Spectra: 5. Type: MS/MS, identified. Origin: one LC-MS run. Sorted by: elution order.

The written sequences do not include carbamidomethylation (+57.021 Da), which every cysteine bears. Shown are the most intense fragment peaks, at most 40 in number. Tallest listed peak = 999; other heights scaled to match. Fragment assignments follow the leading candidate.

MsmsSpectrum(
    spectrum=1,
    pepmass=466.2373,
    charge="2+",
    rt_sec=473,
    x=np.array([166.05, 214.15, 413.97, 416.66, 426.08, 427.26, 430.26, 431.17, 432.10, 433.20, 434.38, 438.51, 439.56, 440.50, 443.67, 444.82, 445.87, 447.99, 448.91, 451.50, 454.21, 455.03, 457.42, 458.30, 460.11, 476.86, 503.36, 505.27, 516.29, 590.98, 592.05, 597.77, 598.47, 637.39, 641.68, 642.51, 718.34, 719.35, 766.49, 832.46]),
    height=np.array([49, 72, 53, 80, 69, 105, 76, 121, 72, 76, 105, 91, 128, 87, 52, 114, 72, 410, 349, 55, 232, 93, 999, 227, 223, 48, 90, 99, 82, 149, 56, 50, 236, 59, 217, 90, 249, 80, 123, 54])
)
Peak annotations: [(166.05, "y1 +M(ox)"), (505.27, "y4 +PLE"), (718.34, "y6 +GR"), (832.46, "y7 +N"), (416.66, "y7++"), (214.15, "b2 +VN"), (427.26, "b4 +GR"), (637.39, "b6 +PL"), (766.49, "b7 +E"), (457.42, "precursor-H2O++"), (719.35, "y6 M+1")]
Proposed peptides:
#1 VNGRPLEM(ox) 0.99
Chemical formula: C38H66N12O13S
Intensity explained: 35%
Cleavages seen: 5 of 7
From protein: Small ribosomal subunit protein uS9 (RPS16, P62249)
Peptide ends: one end was not made by the enzyme

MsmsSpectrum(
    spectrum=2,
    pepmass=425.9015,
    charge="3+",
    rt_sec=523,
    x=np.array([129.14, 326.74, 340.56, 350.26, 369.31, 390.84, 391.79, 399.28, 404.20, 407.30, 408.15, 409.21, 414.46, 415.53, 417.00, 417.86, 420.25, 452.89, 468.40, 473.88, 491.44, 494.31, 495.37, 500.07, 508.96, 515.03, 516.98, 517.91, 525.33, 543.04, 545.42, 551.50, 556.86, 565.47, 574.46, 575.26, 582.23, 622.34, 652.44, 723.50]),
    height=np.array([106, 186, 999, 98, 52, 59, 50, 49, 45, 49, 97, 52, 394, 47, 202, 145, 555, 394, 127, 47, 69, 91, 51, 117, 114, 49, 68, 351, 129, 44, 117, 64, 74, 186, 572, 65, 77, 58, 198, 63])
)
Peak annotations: [(407.30, "y3 +FIK"), (494.31, "y4 +S"), (468.40, "y8++"), (517.91, "y9++ +V"), (574.46, "y10++ +L"), (129.14, "y1-H2O"), (508.96, "b9++ or y9-H2O++"), (565.47, "b10++ or y10-H2O++"), (420.25, "precursor-H2O+++")]
Proposed peptides:
#1 KLVCGSHSFIK 0.99
Chemical formula: C57H94N16O15S
Intensity explained: 34%
Cleavages seen: 5 of 10
From protein: Myeloid cell nuclear differentiation antigen (MNDA, P41218)
Peptide ends: one end was not made by the enzyme

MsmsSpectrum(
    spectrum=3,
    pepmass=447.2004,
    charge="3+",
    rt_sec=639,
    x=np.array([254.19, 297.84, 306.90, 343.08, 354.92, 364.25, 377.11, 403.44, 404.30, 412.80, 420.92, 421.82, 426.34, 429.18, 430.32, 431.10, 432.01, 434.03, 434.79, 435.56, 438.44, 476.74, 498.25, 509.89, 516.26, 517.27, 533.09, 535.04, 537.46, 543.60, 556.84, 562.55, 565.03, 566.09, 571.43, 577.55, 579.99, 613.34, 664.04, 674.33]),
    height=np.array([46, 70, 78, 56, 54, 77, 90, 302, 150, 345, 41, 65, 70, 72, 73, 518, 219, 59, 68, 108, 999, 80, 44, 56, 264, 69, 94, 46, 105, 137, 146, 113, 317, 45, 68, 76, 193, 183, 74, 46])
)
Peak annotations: [(412.80, "y6++"), (543.60, "y8++ +FD"), (254.19, "b2 +RP"), (516.26, "b4 +FD"), (421.82, "b7++ +PND"), (579.99, "b9++ +RC"), (613.34, "y4 or b5"), (517.27, "b4 M+1")]
Proposed peptides:
#1 RPFDPNDRCY 0.98
Chemical formula: C57H82N18O18S
Intensity explained: 23%
Cleavages seen: 4 of 9
From protein: Serine/arginine-rich splicing factor 7 (SRSF7, Q16629)
Peptide ends: one end was not made by the enzyme

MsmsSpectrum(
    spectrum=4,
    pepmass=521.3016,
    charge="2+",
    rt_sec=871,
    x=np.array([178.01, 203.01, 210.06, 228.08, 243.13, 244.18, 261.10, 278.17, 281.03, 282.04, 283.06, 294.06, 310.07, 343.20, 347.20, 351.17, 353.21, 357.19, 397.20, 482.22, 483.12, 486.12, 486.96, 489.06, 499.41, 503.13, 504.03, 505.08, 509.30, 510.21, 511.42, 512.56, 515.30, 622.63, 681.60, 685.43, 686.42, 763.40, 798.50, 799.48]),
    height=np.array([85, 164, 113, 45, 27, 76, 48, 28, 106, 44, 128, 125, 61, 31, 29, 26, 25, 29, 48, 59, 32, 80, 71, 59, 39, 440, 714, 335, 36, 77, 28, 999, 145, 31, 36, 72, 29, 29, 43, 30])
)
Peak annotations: [(343.20, "y3 +VPK"), (515.30, "y5 +AT"), (685.43, "y7 +GI"), (357.19, "b3 +QDL"), (397.20, "b4-NH3"), (509.30, "b5-H2O"), (510.21, "b5-NH3"), (512.56, "precursor-H2O++"), (686.42, "y7 M+1")]
Proposed peptides:
#1 QDLGIATVPK 0.99
Chemical formula: C46H80N12O15
Intensity explained: 32%
Cleavages seen: 3 of 9
From protein: Leupaxin (LPXN, O60711)
Peptide ends: one end was not made by the enzyme

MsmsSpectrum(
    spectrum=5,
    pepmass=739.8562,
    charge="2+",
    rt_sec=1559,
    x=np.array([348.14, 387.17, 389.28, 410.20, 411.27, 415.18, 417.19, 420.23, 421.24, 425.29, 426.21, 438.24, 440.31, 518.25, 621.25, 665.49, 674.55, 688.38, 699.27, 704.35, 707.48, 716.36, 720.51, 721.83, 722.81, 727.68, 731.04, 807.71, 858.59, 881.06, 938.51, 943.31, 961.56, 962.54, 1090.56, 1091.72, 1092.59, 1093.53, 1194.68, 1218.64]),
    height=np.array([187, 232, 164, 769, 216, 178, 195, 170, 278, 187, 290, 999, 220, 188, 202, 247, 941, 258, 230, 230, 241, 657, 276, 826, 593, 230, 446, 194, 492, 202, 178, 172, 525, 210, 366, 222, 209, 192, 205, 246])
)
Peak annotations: [(389.28, "y3 +QEL"), (518.25, "y4 +E"), (688.38, "y6 +GL"), (858.59, "y8 +LG"), (1092.59, "y10 +SM(ox)"), (387.17, "b4"), (621.25, "b6 +SM(ox)"), (961.56, "b10"), (1090.56, "b11 +E"), (1218.64, "b12 +Q"), (716.36, "b7-H2O"), (731.04, "precursor-H2O++"), (962.54, "b10 M+1"), (1091.72, "b11 M+1")]
Proposed peptides:
#1 ASLDSM(ox)LGGLEQEL 0.90
Chemical formula: C61H103N15O25S
Intensity explained: 34%
Cleavages seen: 6 of 13
From protein: Leupaxin (LPXN, O60711)
Peptide ends: one end was not made by the enzyme

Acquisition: Biological source: Homo sapiens. The study asks whether cannabidiol (CBD) acts on autophagy in HIV-1 infected myeloid cells. Lysates of HIV-1 infected U1 monocytes and PMA-differentiated U1 macrophages were pulled down with biotinylated CBD or D-biotin control on streptavidin beads, washed at low (TNE50) or high (TNE300) salt, and bound proteins were identified by LC-MS/MS. Recorded for this sample: strain: U1 (HIV-1 infected promonocytic cell line); material: cell lysate, monocytes; treatment: D-biotin (control bait); extract: streptavidin pull-down, low salt wash (TNE50 + 0.1% NP40). Digestion protease: trypsin. Spectra were recorded on Orbitrap Fusion using CID fragmentation. Fragment m/z values are accurate only to about 0.5.